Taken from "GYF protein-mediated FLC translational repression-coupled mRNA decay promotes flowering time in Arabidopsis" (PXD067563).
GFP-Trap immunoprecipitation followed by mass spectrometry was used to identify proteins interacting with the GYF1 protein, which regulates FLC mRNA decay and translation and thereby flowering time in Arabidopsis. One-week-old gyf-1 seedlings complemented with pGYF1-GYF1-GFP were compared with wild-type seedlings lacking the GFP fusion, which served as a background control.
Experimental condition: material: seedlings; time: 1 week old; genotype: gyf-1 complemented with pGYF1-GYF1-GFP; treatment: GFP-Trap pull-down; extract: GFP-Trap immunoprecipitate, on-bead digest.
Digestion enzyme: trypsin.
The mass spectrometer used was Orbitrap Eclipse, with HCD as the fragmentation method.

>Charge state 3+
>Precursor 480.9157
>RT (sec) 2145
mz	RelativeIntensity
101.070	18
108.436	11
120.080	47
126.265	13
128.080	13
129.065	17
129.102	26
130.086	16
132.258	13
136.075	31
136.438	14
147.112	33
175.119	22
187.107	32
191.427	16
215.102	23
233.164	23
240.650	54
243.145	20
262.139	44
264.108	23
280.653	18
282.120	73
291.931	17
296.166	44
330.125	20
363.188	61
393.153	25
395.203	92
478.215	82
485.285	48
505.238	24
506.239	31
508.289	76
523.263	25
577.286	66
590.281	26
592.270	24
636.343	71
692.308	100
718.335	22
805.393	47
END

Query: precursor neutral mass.
1439.725 Da; that is (m/z − 1.00728) times 3.

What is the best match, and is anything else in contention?
GSHIIQIDVDTDK [almost certain]

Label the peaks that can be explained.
{"692.308": "y6", "395.203": "b4", "478.215": "y4", "508.289": "b5", "282.120": "b3", "636.343": "b6", "577.286": "y5", "363.188": "y3", "805.393": "y7", "262.139": "y2", "147.112": "y1", "187.107": "int. DV-CO", "129.102": "y1-H2O", "215.102": "int. DV", "264.108": "b3-H2O", "101.070": "imm. Q", "130.086": "y1-NH3"}

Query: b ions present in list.
b3, b4, b5 and b6.

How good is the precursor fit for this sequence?
The m/z should be 480.9158 in theory, so the error is -0.2 ppm.

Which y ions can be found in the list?
y1, y2, y3, y4, y5, y6 and y7.

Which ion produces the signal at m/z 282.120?
The signal at m/z 282.120 is annotated b3: the first 3 residues (GSH), charge 1+.